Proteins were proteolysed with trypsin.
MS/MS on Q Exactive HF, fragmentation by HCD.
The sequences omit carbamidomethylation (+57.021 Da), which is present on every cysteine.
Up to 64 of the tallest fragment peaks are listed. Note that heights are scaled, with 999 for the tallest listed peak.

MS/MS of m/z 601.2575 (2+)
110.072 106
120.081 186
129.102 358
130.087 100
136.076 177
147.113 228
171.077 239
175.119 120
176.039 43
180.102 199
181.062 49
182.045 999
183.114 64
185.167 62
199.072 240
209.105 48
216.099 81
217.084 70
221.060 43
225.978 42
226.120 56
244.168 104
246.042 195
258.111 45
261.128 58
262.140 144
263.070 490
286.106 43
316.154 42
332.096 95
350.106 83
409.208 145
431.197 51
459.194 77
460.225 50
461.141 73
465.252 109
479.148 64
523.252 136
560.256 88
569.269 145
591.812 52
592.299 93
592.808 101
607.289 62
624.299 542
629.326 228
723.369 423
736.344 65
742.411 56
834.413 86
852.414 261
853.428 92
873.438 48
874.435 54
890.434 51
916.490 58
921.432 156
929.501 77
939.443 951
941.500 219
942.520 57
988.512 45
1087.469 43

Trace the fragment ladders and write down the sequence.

The precursor has m/z 601.2575 and charge 2+, which gives a neutral mass of 1200.500 Da.

The y ions, taken from the C-terminus, build up from water plus a proton (19.018):
y1 147.113: +128.095 = K
y2 262.140: +115.027 = D
y3 409.208: +147.068 = F
y4 523.252: +114.044 = N
y5 624.299: +101.047 = T
y6 723.369: +99.070 = V
y7 852.414: +129.045 = E
y8 939.443: +87.029 = S
MH+ - last y ion: 262.06 = a gap, perhaps D + M(+15.99), or M + M

The b ladder begins at 1.007 (a proton) and is read from the N-terminus:
b2 263.070: +262.063 = a gap, perhaps D + M(+15.99), or M + M
b3 350.106: +87.036 = S
b4 479.148: +129.042 = E

Partial sequence: <gap 262.063>SEVTNFDK.

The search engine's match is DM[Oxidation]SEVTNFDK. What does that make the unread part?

DM[Oxidation] accounts for the 262.063 gap (calc. 262.062).
Peptide mass: 1200.497 Da (calculated).

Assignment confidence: 99%
Interpreted peaks: [(147.11, "y1"), (262.14, "y2"), (409.21, "y3"), (523.25, "y4"), (624.30, "y5"), (723.37, "y6"), (852.41, "y7"), (939.44, "y8"), (263.07, "b2"), (350.11, "b3"), (479.15, "b4"), (129.10, "y1-H2O"), (130.09, "y1-NH3"), (921.43, "y8-H2O"), (199.07, "b2-CH4SO"), (286.11, "b3-CH4SO"), (332.10, "b3-H2O"), (216.10, "int. TN"), (217.08, "int. SE"), (120.08, "immonium F")]